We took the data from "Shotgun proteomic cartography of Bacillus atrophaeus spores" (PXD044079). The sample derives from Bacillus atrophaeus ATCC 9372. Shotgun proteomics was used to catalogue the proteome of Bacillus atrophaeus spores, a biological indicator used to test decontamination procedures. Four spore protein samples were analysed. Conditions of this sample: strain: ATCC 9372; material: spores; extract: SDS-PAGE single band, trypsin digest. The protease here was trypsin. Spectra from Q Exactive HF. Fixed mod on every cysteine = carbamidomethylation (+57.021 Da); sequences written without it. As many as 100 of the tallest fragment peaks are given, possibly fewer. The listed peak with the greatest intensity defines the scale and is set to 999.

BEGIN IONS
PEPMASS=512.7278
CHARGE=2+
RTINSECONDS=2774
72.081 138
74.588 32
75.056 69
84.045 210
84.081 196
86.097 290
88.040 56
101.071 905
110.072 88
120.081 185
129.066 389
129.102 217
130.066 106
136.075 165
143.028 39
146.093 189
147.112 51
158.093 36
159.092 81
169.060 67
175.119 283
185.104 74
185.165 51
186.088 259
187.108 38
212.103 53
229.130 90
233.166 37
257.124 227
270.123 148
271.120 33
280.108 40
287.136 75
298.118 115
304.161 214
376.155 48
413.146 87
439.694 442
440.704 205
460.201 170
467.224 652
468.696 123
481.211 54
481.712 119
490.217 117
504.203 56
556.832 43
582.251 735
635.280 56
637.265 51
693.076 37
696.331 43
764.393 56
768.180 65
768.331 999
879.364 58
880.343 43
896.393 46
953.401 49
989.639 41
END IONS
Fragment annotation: 768.331 -> y5 | 101.071 -> a2 | 582.251 -> y4 | 467.224 -> y3 | 439.694 -> y6-H2O 2+ | 129.066 -> b2 | 175.119 -> y1 | 186.088 -> GQ internal | 257.124 -> b3 | 304.161 -> y2 | 84.045 -> imm(E-H2O) | 136.075 -> imm(Y) | 468.696 -> y7-NH3 2+ | 229.130 -> a3 | 159.092 -> imm(W) | 287.136 -> y2-NH3 | 879.364 -> y6-NH3 | 88.040 -> imm(D) | 953.401 -> y7 | 376.155 -> y5-NH3 2+ | 896.393 -> y6 | 158.093 -> y1-NH3
Potential peptides:
1. AGQWDYER [0.99]
Calculated monoisotopic mass: 1023.4410 Da | Precursor error: +0.0 ppm | Explained intensity: 64% | Cleavages seen: 7 of 7 | From protein: YugN-like family protein (BATR1942_05245, A0ABM5LWA6) | Residues: 30-37 | Protein's organism: Bacillus atrophaeus | Residues whose order the peaks leave open: none